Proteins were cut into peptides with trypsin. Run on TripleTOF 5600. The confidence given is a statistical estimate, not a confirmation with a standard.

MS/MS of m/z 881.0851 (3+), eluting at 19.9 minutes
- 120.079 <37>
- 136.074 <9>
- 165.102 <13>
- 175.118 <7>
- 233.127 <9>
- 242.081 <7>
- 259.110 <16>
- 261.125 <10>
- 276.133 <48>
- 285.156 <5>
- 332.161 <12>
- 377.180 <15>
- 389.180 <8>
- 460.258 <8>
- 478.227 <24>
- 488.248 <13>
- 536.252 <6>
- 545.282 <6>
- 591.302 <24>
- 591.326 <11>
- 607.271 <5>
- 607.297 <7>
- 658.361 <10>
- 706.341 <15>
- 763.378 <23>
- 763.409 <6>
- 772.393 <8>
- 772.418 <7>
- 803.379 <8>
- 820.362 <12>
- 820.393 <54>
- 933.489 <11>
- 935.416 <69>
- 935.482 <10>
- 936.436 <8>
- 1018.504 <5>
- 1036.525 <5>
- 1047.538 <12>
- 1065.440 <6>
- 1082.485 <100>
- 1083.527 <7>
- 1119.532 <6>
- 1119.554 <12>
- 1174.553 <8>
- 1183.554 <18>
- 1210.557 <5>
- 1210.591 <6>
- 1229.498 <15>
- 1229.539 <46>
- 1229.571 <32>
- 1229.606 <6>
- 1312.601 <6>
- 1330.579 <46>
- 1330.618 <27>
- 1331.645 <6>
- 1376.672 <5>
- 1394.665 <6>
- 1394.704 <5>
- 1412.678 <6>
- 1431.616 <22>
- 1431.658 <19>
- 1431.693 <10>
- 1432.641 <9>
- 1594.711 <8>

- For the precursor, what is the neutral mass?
  Result 2640.233 Da; calc: (m/z − 1.00728) × 3.

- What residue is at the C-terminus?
  R = arginine.

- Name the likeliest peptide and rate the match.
  1. FQPYAGVGINYTTFFDNDLTSDR	0.99

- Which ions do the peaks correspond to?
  {"120.079": "F immonium", "136.074": "Y immonium", "175.118": "y1", "259.110": "b2-NH3", "261.125": "internal PY", "276.133": "b2", "285.156": "internal GIN", "332.161": "internal PYA", "377.180": "y3", "389.180": "internal QPY", "478.227": "y4", "488.248": "internal PYAGV", "536.252": "b4", "591.302": "y5", "607.297": "b5", "706.341": "y6", "763.378": "b7", "803.379": "b8-NH3", "820.393": "b8", "933.489": "b9", "935.416": "y8", "1047.538": "b10", "1065.440": "y9-NH3", "1082.485": "y9", "1174.553": "y21-H2O^2+", "1183.554": "y21^2+", "1210.591": "b11", "1229.539": "y10", "1312.601": "y11-H2O", "1330.579": "y11", "1394.665": "b13-H2O", "1412.678": "b13", "1431.658": "y12", "1594.711": "y13"}

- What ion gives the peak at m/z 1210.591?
  m/z 1210.591 is labelled b11, which refers to the first 11 residues (FQPYAGVGINY), charge 1+.

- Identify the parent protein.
  Outer membrane beta-barrel protein (YA0595_03605, A0AAW4DSW7), residues 129 to 151.